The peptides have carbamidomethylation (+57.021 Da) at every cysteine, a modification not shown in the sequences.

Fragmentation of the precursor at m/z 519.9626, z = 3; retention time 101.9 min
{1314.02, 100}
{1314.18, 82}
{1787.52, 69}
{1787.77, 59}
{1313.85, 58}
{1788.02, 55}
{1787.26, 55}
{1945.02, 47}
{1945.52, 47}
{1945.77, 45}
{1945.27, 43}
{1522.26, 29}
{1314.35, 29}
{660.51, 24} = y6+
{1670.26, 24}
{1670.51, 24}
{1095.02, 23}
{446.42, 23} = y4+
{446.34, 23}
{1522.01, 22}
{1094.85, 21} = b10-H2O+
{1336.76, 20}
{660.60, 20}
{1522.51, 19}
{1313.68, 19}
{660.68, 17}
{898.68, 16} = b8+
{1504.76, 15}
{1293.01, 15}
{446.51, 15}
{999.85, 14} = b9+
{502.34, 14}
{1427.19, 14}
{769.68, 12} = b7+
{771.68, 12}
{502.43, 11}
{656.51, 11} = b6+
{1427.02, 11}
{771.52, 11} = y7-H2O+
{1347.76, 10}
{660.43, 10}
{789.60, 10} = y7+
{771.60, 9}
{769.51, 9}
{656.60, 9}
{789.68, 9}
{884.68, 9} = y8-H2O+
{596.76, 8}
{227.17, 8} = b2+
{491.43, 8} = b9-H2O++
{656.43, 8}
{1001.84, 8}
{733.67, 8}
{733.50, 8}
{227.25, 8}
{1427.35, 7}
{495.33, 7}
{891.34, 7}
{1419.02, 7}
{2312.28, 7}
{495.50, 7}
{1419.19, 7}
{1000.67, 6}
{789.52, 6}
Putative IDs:
  ILNLSDLETLGLEK 70%
Precursor neutral mass: 1556.866 Da

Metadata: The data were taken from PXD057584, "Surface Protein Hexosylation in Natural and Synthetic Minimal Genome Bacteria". The study's record names Mycoplasmoides genitalium G37 and Mycoplasma mycoides subsp. capri str. GM12. Conditions of this sample: strain: JCVI-Syn3A; material: membrane-enriched cell fraction; genotype: synthetic minimal genome; medium: SP4 medium with 3 mg/mL maltose; time: stationary phase; extract: trypsin/Lys-C digest, C18 cleanup. Digestion: trypsin. Instrument: LTQ Orbitrap Velos Pro. Fragments were measured at unit resolution, so match them within 0.5 m/z.